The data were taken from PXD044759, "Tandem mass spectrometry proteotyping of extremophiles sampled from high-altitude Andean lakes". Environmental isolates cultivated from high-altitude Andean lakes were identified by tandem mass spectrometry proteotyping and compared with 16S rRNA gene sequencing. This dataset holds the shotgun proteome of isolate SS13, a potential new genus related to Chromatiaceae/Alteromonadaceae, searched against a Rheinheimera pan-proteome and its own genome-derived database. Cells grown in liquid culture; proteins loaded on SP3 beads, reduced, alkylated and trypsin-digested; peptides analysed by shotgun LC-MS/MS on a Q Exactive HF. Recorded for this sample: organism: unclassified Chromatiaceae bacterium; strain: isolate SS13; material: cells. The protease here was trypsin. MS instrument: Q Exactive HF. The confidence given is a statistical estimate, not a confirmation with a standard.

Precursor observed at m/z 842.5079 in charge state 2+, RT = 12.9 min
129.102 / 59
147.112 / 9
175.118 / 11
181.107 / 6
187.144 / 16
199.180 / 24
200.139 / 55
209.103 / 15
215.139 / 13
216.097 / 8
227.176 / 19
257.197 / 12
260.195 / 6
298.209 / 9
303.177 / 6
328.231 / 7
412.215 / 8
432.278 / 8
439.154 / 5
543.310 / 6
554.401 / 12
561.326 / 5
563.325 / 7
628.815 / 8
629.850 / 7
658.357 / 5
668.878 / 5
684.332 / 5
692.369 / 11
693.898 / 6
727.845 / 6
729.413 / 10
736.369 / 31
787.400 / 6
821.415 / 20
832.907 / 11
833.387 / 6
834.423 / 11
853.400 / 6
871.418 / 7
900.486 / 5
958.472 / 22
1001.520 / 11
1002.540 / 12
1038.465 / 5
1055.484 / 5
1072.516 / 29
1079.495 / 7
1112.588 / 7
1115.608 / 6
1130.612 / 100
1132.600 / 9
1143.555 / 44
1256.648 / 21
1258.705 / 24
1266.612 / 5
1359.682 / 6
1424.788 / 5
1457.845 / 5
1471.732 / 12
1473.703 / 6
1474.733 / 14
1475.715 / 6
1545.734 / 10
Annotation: 147.112 y1 +K, 260.195 y2 +I, 432.278 y4 +TA, 561.326 y5 +E, 1130.612 y10, 1258.705 y11 +K, 629.850 y11++, 693.898 y12++ +K, 1457.845 y13 +A, 729.413 y13++, 227.176 b2 +LI, 298.209 b3 +A, 554.401 b5 +KK, 1424.788 b13, 129.102 y1-H2O, 543.310 y5-H2O, 1112.588 y10-H2O, 668.878 b12-NH3++, 199.180 a2, 328.231 internal AKK
Likeliest peptide: LIAKKPEMVLETAIK [very strong]
Formula: C77H138N18O21S | Bonds covered: 8 of 14 | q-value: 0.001 | Observed mass: 1683.001 Da | Order not shown by the fragments: P6-L10, T12-A13